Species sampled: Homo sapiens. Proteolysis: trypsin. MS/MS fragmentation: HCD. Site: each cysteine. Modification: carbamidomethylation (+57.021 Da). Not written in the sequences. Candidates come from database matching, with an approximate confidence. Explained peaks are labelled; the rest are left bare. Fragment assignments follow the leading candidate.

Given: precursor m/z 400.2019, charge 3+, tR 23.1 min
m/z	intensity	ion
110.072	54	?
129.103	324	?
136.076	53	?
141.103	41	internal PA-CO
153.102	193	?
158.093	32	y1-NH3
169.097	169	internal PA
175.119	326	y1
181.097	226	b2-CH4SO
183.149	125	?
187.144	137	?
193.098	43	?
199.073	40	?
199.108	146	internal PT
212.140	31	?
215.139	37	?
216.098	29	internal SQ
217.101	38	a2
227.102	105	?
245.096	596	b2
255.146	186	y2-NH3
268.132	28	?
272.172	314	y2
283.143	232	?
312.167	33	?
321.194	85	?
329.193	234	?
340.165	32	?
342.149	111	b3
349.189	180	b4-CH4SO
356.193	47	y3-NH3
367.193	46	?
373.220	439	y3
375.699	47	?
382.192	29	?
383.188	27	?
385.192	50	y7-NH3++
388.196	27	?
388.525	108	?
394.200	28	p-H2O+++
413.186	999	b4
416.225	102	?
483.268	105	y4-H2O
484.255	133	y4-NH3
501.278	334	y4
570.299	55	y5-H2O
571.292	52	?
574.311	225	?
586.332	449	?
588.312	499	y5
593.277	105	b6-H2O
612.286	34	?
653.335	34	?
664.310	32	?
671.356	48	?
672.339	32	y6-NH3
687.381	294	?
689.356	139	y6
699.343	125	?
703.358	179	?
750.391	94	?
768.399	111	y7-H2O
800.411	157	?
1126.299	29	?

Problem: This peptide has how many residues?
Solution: Length: 11 residues.

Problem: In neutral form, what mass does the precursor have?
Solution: From (m/z − 1.00728) × 3 we get 1197.584 Da.

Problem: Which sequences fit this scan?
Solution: PM[Oxidation]PAPTSQTPR
Posterior probability: 99%